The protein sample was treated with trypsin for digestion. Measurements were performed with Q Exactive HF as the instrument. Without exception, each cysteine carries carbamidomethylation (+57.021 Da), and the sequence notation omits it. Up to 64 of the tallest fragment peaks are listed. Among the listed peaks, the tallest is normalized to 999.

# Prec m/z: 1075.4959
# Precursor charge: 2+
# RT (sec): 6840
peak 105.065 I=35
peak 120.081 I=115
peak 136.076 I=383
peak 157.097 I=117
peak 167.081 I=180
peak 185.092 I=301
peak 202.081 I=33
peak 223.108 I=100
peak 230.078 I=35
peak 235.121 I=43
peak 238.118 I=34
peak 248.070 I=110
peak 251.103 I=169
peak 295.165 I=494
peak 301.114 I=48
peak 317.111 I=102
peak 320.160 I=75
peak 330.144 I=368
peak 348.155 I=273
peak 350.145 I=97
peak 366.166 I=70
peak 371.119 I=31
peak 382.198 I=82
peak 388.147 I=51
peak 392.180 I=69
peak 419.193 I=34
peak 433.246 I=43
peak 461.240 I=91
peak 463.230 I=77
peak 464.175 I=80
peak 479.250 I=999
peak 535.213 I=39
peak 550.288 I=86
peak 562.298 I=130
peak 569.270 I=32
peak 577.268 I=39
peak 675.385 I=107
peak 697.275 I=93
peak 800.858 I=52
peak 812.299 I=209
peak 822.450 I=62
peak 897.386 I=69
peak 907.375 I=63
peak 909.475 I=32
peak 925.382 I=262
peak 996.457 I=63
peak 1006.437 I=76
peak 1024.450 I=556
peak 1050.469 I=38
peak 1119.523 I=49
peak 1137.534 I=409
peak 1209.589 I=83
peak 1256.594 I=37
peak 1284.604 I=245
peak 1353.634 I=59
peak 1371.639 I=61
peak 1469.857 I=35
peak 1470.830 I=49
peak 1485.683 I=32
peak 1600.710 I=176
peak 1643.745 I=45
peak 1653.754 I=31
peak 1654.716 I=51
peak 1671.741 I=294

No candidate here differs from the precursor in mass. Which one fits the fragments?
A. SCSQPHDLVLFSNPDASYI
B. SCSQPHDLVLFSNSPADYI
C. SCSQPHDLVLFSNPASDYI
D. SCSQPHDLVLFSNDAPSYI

Final answer: D, SCSQPHDLVLFSNDAPSYI. Matches among the b and y ions: 12 for A, 11 for B, 12 for C and 17 for D.

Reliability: 99%
Ion assignments:
y4: 479.25
b9: 1024.45
y2: 295.17
b10: 1137.53
imm Y: 136.08
PSY-H2O internal: 330.14
PS internal: 185.09
b15: 1671.74
PSY internal: 348.16
b8: 925.38
b11: 1284.60
b7: 812.30
PS-H2O internal: 167.08
b14: 1600.71
SY internal: 251.10
PHDLV internal: 562.30
PS-CO internal: 157.10
imm F: 120.08
b2: 248.07
PHDLVL internal: 675.39
SND internal: 317.11
SY-CO internal: 223.11
PHD internal: 350.15
b6: 697.28
y4-H2O: 461.24
y5: 550.29
y3: 382.20
FSND internal: 464.18
PHDL internal: 463.23
b9-H2O: 1006.44
a8: 897.39
a9: 996.46
b8-H2O: 907.38
b12: 1371.64
b12-H2O: 1353.63
b14++: 800.86
SNDA internal: 388.15
b15-NH3: 1654.72
b10-H2O: 1119.52
NDA internal: 301.11
a15: 1643.75
PH internal: 235.12
ND internal: 230.08
APSY internal: 419.19
SN internal: 202.08
b10++: 569.27
b13: 1485.68